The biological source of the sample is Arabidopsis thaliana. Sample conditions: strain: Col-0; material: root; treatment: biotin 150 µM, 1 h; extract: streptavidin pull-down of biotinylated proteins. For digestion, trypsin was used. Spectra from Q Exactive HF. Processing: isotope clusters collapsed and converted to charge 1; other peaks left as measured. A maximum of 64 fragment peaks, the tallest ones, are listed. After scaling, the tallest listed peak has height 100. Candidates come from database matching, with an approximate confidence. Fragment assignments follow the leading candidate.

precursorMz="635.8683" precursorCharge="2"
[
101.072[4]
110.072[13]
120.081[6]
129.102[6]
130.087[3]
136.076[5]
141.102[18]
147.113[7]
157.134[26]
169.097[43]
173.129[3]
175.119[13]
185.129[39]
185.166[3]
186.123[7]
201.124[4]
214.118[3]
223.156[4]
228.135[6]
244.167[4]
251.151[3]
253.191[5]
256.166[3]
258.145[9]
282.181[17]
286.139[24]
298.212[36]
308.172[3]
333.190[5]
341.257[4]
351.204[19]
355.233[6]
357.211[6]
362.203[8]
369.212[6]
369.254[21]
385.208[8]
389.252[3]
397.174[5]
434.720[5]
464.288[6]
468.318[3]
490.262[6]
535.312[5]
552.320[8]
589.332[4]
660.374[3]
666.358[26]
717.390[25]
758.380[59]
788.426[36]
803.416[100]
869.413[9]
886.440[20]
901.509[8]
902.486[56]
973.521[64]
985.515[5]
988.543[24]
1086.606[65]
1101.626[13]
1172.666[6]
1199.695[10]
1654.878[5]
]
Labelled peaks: y1 +R at 175.119, y3 +TL at 389.252, y4 +Y at 552.320, y5 +N at 666.358, y6 +H at 803.416, y7 +V at 902.486, y8 +A at 973.521, y9 +L at 1086.606, y10 +L at 1199.695, b2 +AL at 185.129, b3 +L at 298.212, b4 +A at 369.254, b5 +V at 468.318, b7-18(2+) at 351.204, a2 at 157.134, a4 at 341.257, internal-AVH at 308.172, immonium H at 110.072, immonium Y at 136.076
Proposed sequence: ALLAVHNYTLR
Est. probability: 99%
PTMs: none
Formula: C58H95N17O15
Monoisotopic mass: 1269.7194 Da
Matched intensity: 52%
Backbone bonds with an ion: 9 of 10